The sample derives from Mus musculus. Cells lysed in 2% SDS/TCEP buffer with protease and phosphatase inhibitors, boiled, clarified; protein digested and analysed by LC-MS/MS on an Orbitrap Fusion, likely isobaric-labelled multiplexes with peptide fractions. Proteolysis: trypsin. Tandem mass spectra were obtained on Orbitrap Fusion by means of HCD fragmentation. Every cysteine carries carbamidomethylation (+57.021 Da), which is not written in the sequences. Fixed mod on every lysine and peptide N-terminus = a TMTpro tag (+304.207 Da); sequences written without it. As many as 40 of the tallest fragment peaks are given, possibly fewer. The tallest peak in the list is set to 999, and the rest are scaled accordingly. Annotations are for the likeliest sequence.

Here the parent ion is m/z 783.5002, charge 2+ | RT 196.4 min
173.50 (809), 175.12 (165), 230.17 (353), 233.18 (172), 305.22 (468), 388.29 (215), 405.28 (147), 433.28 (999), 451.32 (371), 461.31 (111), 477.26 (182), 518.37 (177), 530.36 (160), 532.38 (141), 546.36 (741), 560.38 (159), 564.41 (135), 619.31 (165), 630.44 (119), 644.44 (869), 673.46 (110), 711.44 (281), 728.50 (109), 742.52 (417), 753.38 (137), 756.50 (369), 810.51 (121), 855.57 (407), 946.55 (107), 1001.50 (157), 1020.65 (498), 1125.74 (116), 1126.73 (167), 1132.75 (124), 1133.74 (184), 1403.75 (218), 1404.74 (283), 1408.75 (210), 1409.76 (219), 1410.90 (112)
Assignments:
- 305.22: intact tag
- 405.28: a1
- 433.28: b1
- 518.37: a2
- 530.36: int(KP)
- 532.38: int(VK)
- 546.36: b2
- 644.44: b6++
- 711.44: y3
- 728.50: a4
- 742.52: int(PLVK)
- 756.50: b4
- 810.51: y4
- 855.57: b5
- 1020.65: y6
- 1133.74: y7
Possible sequences:
- QLPLVKPY [0.95]
Modified residues: only the fixed ones
Formula: C63[13C]14H126N12[15N]4O17
Mass error: +1.3 ppm
Backbone bonds with an ion: 5 of 7
Measured neutral mass: 1564.986 Da
Peptide ends: one end was not made by the enzyme
Stretches of unproven order: P3-L4, P7-Y8